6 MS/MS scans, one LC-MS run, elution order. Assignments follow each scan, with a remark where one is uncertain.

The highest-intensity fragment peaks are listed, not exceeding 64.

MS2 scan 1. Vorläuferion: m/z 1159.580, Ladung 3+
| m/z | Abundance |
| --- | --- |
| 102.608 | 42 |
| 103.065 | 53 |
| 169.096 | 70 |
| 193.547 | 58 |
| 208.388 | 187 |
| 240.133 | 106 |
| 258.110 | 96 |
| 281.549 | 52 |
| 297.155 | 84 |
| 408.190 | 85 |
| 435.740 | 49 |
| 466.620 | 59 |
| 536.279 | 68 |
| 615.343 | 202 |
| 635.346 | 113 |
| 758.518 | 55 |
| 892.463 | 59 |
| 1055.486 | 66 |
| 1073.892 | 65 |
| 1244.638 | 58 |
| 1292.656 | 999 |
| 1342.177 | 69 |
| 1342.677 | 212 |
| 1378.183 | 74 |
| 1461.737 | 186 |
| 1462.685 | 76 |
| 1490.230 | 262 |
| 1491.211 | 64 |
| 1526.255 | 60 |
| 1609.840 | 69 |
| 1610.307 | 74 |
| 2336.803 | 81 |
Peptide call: EQPAAGPAAVPGGGSATAVRPPVPAVDFGNAQEAYR isolated at M+1
Certainty: very low, 35%
Next best: n/a
Annotation: PA internal (169.096), PAA internal (240.133), b2 (258.110), QPA internal (297.155), b4-H2O (408.190), b10 (892.463), y9 (1055.486), y26²⁺ (1292.656), y27²⁺ (1342.177), y27²⁺ iso1 (1342.677), y30²⁺ (1461.737), y31²⁺ (1490.230), y34²⁺ (1609.840)

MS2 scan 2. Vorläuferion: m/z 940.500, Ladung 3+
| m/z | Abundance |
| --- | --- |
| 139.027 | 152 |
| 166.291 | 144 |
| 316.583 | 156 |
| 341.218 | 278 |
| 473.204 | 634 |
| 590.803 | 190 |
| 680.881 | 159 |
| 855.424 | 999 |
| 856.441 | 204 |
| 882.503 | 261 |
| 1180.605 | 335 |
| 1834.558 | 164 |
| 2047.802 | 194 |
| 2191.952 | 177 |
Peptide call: EQARAEGIPVEM[Oxidation]VVIGDDSAFTVLKK isolated at M+1
Certainty: low, 60%
Next best: n/a
Annotation: PVEM[Oxidation] internal (473.204), b11²⁺ (590.803), b8 (855.424), b11 (1180.605)

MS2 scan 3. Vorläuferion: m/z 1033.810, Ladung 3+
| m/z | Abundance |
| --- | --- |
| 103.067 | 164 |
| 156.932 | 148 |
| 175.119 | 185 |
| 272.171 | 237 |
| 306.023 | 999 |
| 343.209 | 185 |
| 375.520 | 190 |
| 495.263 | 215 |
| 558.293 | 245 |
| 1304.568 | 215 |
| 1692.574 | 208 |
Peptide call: AWEVNKGTN[Deamidated]C[Carbamidomethyl]VTSYLADC[Carbamidomethyl]ETQLSQAPR
Certainty: very low, 20%
Next best: AWEVN[Deamidated]KGTNC[Carbamidomethyl]VTSYLADC[Carbamidomethyl]ETQLSQAPR (very low, 20%); AWEVNKGTNC[Carbamidomethyl]VTSYLADC[Carbamidomethyl]ETQLSQAPR isolated at M+1 (very low, 15%)
Annotation, taking the likeliest candidate: y1 (175.119), y2 (272.171), y3 (343.209), y5 (558.293), y11 (1304.568)

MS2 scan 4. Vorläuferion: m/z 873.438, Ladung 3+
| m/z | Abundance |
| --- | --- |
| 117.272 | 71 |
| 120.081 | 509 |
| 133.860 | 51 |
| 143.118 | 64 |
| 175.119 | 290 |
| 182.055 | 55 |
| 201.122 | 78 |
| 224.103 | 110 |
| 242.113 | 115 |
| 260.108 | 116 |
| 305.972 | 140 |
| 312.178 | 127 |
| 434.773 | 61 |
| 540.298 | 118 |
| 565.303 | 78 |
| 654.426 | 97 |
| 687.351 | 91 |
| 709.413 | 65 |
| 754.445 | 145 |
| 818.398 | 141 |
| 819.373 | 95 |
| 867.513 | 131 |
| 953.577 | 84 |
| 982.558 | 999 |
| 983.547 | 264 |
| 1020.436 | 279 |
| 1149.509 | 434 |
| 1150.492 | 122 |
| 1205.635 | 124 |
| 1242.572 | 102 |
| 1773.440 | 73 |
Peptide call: unassigned

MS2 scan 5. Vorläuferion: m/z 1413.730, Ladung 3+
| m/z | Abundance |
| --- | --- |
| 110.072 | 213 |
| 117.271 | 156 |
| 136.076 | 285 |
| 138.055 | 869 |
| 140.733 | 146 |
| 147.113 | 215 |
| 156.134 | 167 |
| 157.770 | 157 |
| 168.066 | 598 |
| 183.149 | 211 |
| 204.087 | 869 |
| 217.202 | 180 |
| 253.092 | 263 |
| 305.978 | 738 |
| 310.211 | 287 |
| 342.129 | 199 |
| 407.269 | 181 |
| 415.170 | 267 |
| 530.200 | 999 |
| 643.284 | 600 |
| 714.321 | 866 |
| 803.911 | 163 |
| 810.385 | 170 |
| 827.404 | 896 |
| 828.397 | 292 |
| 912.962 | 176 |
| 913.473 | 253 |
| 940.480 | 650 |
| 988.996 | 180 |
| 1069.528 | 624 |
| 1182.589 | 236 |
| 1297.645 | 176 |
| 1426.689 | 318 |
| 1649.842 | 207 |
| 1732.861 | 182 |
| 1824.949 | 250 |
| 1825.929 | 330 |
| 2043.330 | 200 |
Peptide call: YNHDIALLELDEPLVLNSYVTPIC[Carbamidomethyl]IADKEYTN[Deamidated]IFLK isolated at M+1
Certainty: moderate, 75%
Next best: YNHDIALLELDEPLVLN[Deamidated]SYVTPIC[Carbamidomethyl]IADKEYTNIFLK isolated at M+1 (very low, 10%)
Annotation, taking the likeliest candidate: H immonium (110.072), Y immonium (136.076), y1 (147.113), HD internal (253.092), PLV internal (310.211), DEP internal (342.129), y3 (407.269), b3 (415.170), b4 (530.200), b5 (643.284), b6 (714.321), b7-NH3 (810.385), b7 (827.404), y15²⁺ (913.473), b8 (940.480), b9 (1069.528), b11 (1297.645), b12 (1426.689), y28²⁺ (1649.842), y15 (1825.929)

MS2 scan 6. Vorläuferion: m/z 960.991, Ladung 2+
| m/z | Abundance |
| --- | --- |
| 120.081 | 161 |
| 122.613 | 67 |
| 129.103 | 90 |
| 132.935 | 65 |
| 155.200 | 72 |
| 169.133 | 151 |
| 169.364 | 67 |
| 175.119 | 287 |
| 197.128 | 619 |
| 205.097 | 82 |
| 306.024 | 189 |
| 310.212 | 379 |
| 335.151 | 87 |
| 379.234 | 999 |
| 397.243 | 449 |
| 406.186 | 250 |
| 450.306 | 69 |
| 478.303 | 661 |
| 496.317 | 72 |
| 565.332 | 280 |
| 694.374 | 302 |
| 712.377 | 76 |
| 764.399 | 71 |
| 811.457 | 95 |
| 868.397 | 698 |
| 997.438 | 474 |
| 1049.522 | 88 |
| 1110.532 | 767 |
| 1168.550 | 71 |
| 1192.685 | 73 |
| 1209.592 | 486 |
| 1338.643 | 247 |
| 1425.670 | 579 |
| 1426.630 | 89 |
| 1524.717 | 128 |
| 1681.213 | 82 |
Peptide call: [Delta:H(2)C(2)]-IGLSVSEVIEGYEIAC[Carbamidomethyl]R
Certainty: high, 90%
Next best: n/a
Annotation: a2 (169.133), y1 (175.119), b2 (197.128), b3 (310.212), y2 (335.151), b4-H2O (379.234), b4 (397.243), y3 (406.186), b5-H2O (478.303), b5 (496.317), b6-H2O (565.332), b7-H2O (694.374), b7 (712.377), b8 (811.457), y7 (868.397), y8 (997.438), y9 (1110.532), y10 (1209.592), y11 (1338.643), y12 (1425.670), y13 (1524.717)

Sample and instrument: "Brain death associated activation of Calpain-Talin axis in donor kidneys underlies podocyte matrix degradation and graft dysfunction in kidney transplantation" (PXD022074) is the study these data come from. The origin of the sample is Homo sapiens. Conditions of this sample: run type: fraction series; material: kidney cortex biopsy, pooled; fraction: gel slice 12. The enzyme used for digestion was trypsin. Which instrument? Q Exactive HF.